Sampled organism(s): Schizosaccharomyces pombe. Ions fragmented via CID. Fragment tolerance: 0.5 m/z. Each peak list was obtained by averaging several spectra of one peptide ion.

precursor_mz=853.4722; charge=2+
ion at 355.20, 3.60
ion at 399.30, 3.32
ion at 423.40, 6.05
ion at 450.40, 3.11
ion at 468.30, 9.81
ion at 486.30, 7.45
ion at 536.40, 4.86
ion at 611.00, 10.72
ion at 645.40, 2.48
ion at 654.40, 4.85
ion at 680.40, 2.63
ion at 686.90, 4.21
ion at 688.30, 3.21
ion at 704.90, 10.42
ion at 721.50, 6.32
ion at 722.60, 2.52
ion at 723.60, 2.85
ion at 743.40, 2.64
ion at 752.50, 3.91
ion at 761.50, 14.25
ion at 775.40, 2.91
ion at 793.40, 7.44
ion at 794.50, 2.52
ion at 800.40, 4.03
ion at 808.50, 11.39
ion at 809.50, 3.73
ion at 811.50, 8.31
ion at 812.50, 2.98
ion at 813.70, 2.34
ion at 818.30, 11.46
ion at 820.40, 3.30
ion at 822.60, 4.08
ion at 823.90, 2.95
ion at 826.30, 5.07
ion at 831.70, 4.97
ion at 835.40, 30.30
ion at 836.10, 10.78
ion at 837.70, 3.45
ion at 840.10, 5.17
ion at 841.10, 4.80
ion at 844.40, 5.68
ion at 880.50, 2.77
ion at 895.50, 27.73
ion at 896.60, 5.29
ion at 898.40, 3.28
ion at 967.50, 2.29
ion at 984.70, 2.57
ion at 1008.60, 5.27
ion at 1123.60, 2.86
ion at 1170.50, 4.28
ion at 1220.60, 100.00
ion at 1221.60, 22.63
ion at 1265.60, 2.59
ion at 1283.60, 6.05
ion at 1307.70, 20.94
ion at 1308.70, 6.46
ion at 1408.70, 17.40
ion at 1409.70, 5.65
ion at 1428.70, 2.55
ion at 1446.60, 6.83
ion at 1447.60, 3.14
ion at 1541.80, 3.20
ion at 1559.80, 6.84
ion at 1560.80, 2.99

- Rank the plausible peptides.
  ALITSPDISSGQLYIK
Conf.: almost certain

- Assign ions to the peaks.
  423.40: y3+, 536.40: y4+, 721.50: y6+, 808.50: y7+, 895.50: y8+, 1008.60: y9+, 1123.60: y10+, 1220.60: y11+, 611.00: y11++, 1307.70: y12+, 654.40: y12++, 1408.70: y13+, 704.90: y13++, 761.50: y14++, 818.30: y15++, 399.30: b4+, 486.30: b5+, 811.50: b8+, 898.40: b9+, 1170.50: b12+, 1283.60: b13+, 1559.80: b15+, 468.30: b5-H2O+, 680.40: b7-H2O+, 793.40: b8-H2O+, 880.50: b9-H2O+, 967.50: b10-H2O+, 1265.60: b13-H2O+, 1428.70: b14-H2O+, 1541.80: b15-H2O+, 722.60: y6+ isotope, 794.50: b8-H2O+ isotope, 809.50: y7+ isotope, 812.50: b8+ isotope, 896.60: y8+ isotope, 1221.60: y11+ isotope, 1308.70: y12+ isotope, 1409.70: y13+ isotope, 1560.80: b15+ isotope

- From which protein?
  Endoplasmic reticulum transmembrane helix translocase (cta4, O14072), residues 5 to 20.

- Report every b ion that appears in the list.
  b4, b5, b8, b9, b12, b13 and b15.

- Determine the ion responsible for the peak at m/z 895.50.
  The identity of the m/z 895.50 peak is y8+: the last 8 residues (SSGQLYIK), charge 1+.